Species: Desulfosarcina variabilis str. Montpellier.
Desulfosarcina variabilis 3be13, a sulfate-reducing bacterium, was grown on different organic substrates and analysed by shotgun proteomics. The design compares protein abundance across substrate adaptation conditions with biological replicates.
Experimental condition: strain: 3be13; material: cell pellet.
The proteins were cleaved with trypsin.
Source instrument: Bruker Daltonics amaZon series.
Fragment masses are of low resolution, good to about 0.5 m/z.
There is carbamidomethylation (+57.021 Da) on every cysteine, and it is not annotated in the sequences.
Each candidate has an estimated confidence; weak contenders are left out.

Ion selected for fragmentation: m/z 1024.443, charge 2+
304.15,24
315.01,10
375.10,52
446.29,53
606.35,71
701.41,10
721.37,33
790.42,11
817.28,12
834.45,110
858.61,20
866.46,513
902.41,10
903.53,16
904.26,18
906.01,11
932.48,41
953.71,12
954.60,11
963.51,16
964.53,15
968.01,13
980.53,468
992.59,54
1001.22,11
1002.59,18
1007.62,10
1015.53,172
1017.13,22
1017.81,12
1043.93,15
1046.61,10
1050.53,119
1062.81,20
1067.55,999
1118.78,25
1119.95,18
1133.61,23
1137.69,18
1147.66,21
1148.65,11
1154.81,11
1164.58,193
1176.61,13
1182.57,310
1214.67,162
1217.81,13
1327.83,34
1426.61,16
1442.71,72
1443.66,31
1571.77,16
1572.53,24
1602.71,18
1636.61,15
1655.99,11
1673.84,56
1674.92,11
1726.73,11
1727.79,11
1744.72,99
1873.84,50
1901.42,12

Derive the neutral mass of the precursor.
2046.871 Da, from (m/z − 1.00728) × 2.

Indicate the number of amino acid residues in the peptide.
It has 17 residues.

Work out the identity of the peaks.
- y2 +ER, 304.15
- y3 +A, 375.10
- y4 +A, 446.29
- y7 +PYC, 866.46
- y8 +N, 980.53
- y9 +S, 1067.55
- y10 +F, 1214.67
- y11 +L, 1327.83
- y15(2+), 932.48
- b6, 721.37
- b7 +L, 834.45
- b10 +FSN, 1182.57
- b13 +PYC, 1602.71
- b14 +A, 1673.84
- b15 +A, 1744.72
- b16 +E, 1873.84
- b10-18, 1164.58
- b9-18 or y9-17, 1050.53
- precursor-18(2+), 1015.53
- b14+i, 1674.92

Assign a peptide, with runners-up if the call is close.
IAEYEDLFSNPYCAAER [99%]

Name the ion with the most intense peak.
m/z 1067.55 is labelled y9, which refers to the last 9 residues (SNPYCAAER), charge 1+.